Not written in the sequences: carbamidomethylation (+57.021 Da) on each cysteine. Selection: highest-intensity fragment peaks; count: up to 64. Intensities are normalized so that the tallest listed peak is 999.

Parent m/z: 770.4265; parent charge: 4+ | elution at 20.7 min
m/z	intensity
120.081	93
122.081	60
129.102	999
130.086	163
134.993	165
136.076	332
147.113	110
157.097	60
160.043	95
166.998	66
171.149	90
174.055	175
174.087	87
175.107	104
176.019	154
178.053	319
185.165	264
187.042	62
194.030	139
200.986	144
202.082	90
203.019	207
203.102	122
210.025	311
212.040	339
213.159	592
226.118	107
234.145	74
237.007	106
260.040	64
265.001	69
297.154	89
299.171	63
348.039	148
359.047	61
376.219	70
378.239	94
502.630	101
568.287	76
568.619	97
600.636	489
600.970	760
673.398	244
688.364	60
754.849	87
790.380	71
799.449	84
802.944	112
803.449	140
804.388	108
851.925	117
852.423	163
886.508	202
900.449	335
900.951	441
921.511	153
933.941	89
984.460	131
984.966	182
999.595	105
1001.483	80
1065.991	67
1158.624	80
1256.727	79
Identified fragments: 299.17 [b3-H2O], 673.40 [y6], 688.36 [b14^2+], 802.94 [y15^2+], 803.45 [y15^2+ 13C], 886.51 [y8], 921.51 [y27^3+], 999.60 [y9], 1256.73 [y12]
First choice: STKPGAAPTEHKGLVPHNGSLINVGSLLQR
Conf.: 60%
Runners-up: n/a
Observed mass: 3077.677 Da

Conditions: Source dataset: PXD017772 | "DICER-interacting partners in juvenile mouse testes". The analysed material came from Mus musculus. Experimental condition: material: testis lysate; time: 17-18 days postpartum; treatment: anti-DICER immunoprecipitation; extract: immunoprecipitate, on-bead trypsin digest. Enzymatic digestion was performed using trypsin. Instrument: Q Exactive HF-X, HCD.